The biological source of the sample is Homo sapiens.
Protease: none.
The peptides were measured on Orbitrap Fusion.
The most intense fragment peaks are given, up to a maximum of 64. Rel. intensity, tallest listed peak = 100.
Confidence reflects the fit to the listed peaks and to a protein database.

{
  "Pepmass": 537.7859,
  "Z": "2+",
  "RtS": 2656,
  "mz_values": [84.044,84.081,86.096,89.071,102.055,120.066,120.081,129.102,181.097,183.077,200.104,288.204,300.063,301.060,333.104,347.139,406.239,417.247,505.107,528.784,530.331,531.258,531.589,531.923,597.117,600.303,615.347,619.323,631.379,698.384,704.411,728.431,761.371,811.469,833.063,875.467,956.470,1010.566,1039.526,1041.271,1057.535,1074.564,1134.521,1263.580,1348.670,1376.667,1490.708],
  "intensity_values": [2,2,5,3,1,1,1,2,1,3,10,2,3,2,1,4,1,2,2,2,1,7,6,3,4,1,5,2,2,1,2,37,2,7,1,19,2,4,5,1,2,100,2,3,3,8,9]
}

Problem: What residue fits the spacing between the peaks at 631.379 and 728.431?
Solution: The two peaks differ by 97.052; this matches proline (P), residue mass 97.053.

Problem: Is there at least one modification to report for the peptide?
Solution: Yes; oxidation on M3.

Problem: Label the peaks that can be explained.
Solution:
84.044  Imm-E-H2O
86.096  Imm-L/I
102.055  Imm-E
183.077  b2-NH3
200.104  b2
288.204  y2
347.139  b3
417.247  y3
528.784  precursor-H2O 2+
530.331  y4
631.379  y5
728.431  y6
811.469  y7-CH4SO
875.467  y7
1074.564  precursor

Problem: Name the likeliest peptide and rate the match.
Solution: AQM(ox)PTIERL, probability 0.99

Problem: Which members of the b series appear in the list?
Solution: b2 and b3.

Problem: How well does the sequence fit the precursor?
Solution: theoretical_mz=537.7842; error=+3.1 ppm.

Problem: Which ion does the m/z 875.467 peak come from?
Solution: For m/z 875.467, the assignment is y7: the last 7 residues (MPTIERL), charge 1+.

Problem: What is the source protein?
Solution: Caspase-4 (CASP4, P49662), residues 357 to 365.